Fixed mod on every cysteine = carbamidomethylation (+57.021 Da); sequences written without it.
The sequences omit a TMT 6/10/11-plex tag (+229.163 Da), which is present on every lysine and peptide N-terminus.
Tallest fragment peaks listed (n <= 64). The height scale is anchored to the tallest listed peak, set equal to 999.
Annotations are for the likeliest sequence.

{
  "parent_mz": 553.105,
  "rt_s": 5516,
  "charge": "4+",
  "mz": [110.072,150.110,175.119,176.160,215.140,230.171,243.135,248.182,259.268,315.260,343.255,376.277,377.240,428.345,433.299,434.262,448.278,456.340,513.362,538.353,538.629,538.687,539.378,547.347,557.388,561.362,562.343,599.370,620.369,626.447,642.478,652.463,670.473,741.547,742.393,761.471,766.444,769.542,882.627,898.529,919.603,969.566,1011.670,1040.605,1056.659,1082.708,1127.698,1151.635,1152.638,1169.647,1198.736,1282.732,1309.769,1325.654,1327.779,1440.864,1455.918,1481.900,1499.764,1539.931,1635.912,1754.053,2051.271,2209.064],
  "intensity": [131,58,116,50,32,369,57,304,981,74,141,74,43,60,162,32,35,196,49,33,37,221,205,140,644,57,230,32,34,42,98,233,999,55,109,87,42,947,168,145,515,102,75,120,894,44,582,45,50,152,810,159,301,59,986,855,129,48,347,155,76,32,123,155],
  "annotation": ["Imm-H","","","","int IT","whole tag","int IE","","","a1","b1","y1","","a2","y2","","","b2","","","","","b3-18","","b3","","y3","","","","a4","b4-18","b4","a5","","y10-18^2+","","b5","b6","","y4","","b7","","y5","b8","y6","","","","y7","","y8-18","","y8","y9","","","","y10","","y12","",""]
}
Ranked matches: {"LITLVIEAAHKEGK": "firm"}
Theoretical neutral mass: 2208.3814 Da | Cleavages seen: 13 of 13 | Protein match: Phosphoenolpyruvate-protein phosphotransferase (ptsI, P08838) | Location: 484-497 | Residues the ladder does not order: none

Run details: Source species: Bacillus subtilis PY79. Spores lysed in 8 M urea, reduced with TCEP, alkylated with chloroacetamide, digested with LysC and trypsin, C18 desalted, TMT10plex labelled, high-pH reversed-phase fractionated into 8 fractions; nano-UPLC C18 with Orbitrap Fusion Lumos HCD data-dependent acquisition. Recorded for this sample: strain: PY79; material: mature spores; extract: high pH reversed-phase peptide fraction; fraction: 8. Proteins were proteolysed with trypsin.